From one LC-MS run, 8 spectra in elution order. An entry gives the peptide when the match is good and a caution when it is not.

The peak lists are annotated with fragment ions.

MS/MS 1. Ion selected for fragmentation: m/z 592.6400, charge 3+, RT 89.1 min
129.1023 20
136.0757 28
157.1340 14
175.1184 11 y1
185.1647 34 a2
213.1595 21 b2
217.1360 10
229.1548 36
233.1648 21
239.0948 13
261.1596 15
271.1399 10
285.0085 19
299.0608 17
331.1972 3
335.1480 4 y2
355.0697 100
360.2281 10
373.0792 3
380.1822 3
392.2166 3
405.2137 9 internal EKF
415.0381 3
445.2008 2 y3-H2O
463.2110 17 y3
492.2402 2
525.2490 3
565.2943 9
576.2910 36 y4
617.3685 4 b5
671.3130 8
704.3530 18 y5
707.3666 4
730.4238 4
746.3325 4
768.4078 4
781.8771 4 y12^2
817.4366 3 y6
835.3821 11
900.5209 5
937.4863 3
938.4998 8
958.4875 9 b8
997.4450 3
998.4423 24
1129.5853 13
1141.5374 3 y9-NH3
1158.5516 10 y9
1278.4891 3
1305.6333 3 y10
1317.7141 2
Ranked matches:
1. LVEKFPEDLQLQC(+57.02)R as its M+1 isotope (0.99)
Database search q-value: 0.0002

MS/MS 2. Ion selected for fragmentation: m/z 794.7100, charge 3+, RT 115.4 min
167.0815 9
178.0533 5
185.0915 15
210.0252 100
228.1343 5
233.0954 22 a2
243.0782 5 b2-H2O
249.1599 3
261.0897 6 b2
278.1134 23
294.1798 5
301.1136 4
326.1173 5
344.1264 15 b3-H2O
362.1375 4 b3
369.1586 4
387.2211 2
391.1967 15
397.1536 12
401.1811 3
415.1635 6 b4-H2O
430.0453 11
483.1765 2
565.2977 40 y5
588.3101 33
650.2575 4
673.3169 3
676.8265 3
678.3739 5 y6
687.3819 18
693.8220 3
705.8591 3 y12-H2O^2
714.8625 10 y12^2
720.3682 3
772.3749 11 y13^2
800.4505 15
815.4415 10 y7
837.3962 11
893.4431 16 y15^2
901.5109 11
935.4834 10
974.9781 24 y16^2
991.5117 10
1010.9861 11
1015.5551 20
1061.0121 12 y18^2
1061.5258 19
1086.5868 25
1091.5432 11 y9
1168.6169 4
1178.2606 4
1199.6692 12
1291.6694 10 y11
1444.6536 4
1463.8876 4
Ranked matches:
1. EMTAYLEDHSIFEHLPASYK as its M+1 isotope (0.99)
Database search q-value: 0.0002

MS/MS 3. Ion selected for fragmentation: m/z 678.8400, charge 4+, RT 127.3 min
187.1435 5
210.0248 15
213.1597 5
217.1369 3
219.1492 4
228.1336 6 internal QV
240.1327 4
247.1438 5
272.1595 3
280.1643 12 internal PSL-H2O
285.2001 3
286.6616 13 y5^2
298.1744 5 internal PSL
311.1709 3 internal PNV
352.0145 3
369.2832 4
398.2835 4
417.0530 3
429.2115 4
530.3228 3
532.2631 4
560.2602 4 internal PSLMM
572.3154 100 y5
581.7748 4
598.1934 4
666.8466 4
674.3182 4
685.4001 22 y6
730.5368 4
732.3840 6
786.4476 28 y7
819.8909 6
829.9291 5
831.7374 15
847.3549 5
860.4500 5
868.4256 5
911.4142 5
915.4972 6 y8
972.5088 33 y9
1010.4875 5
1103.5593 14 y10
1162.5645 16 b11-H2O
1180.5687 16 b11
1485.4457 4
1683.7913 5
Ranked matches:
1. GLQVVEHAC(+57.02)SVPSLMMGETLPNVSR as its M+1 isotope (0.90)
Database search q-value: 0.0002

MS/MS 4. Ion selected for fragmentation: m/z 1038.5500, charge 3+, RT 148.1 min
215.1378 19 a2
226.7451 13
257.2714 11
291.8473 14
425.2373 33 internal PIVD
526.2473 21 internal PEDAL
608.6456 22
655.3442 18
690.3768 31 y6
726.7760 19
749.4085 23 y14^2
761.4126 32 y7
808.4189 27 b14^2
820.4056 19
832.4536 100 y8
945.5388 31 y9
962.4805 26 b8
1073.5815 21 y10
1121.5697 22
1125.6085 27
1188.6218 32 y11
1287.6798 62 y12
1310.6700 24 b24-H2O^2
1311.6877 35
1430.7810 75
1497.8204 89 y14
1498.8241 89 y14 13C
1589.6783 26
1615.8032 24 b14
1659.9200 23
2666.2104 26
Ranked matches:
1. ELTKVDEFKPEDALPIVDQLAANTNTLK as its M+1 isotope (0.90)
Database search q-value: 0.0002

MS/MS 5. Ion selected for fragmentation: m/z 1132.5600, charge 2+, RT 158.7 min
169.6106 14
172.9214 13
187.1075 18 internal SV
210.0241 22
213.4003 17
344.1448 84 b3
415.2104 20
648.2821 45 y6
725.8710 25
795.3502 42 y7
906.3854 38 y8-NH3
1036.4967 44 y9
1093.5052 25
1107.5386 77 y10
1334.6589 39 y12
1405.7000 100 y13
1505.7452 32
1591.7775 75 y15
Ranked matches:
1. VEDVTQSVANLALQFGDDDVK as its M+1 isotope (0.90)
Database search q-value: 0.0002

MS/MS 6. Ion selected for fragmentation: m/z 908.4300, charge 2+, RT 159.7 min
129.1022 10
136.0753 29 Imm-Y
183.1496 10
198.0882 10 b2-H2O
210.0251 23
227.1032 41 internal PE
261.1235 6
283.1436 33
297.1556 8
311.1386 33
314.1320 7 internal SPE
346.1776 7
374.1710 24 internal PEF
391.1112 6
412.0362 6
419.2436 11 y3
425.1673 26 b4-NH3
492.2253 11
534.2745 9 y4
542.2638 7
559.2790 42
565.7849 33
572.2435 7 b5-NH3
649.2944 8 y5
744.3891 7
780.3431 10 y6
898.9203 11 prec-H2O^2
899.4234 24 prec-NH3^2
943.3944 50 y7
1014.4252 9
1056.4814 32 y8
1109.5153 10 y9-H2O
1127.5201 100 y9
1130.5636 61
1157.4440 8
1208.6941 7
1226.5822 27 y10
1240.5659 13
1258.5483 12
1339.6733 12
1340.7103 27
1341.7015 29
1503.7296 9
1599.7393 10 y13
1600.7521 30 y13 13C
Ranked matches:
1. QSPEFVALYMDDMLR as its M+1 isotope (0.95)
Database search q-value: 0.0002

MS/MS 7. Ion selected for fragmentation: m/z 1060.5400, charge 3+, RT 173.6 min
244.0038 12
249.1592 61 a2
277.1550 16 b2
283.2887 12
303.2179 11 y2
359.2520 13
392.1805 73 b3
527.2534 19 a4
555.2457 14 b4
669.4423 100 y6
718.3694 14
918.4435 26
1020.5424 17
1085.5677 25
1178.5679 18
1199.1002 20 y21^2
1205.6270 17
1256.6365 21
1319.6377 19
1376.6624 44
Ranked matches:
1. LYDYLNDNPLIEFGDVNWVNDPAVVRK as its M+1 isotope (0.25)
2. LYDYLN(+0.98)DNPLIEFGDVNWVNDPAVVRK (0.20)

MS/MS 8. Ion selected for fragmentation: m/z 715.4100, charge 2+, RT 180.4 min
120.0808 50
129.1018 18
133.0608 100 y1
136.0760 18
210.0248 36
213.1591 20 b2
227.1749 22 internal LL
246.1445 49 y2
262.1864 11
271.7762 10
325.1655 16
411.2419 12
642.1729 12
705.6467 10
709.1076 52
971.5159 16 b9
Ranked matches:
1. VLSELLGQMVIIN as its M+1 isotope (0.90)
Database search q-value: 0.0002

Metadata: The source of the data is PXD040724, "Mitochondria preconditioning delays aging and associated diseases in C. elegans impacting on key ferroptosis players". The specimen is from Caenorhabditis elegans. Conditions of this sample: material: whole worms; extract: tryptic digest of worm lysate. The proteins had been digested by trypsin. Tandem mass spectra were obtained on Q Exactive.